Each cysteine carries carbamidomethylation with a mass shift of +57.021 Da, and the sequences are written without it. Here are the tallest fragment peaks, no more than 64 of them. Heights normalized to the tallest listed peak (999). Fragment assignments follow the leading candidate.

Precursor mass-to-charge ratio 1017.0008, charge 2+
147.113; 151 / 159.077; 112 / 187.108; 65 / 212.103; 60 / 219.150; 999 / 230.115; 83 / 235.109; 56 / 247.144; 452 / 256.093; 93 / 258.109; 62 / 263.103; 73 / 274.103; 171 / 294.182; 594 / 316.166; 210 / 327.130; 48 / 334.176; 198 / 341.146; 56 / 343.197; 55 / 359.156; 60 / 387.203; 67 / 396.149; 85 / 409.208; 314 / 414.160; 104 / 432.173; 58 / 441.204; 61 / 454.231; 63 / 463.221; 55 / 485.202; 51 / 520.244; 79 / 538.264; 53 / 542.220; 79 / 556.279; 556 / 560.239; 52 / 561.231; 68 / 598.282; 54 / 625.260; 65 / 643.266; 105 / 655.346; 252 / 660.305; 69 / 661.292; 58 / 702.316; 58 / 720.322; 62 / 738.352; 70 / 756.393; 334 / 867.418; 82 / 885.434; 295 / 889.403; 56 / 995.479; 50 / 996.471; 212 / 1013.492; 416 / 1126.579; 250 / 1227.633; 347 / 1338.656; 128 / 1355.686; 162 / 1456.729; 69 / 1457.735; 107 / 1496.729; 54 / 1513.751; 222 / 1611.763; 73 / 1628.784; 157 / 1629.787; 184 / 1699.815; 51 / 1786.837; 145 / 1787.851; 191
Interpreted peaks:
- 147.113: y1 +K
- 294.182: y2 +F
- 409.208: y3 +D
- 556.279: y4 +F
- 655.346: y5 +V
- 756.393: y6 +T
- 885.434: y7 +E
- 1013.492: y8 +Q
- 1126.579: y9 +I
- 1227.633: y10 +T
- 1355.686: y11 +Q
- 1456.729: y12 +T
- 1513.751: y13 +G
- 1628.784: y14 +D
- 1699.815: y15 +A
- 1786.837: y16 +S
- 247.144: b2 +FV
- 334.176: b3 +S
- 520.244: b5 +AD
- 538.264: y4-H2O
- 867.418: y7-H2O
- 995.479: y8-H2O
- 996.471: y8-NH3
- 1338.656: y11-NH3
- 1496.729: y13-NH3
- 1611.763: y14-NH3
- 316.166: b3-H2O
- 387.203: b4-H2O
- 660.305: b7-H2O
- 889.403: b9-H2O
- 219.150: a2
- 159.077: SA internal
- 187.108: VS internal
- 212.103: TQ-H2O internal
- 230.115: TQ internal
- 235.109: FD-CO internal
- 256.093: SAD-H2O internal
- 258.109: QE internal
- 263.103: FD internal
- 274.103: SAD internal
- 341.146: QET-H2O internal
- 343.197: QTI internal
- 359.156: QET internal
- 463.221: TVFD internal
- 1457.735: y12 iso1
- 1629.787: y14 iso1
- 1787.851: y16 iso1
Best match: FVSADGTQTIQETVFDFK, probability 99%
Modifications: none
Error: +4.0 ppm
Explained intensity: 88%
Bonds covered: 16 of 17
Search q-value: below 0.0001
Precursor neutral mass: 2031.987 Da
Stretches of unproven order: F1-V2

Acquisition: The peptides result from digestion with trypsin. Fragmentation technique: HCD.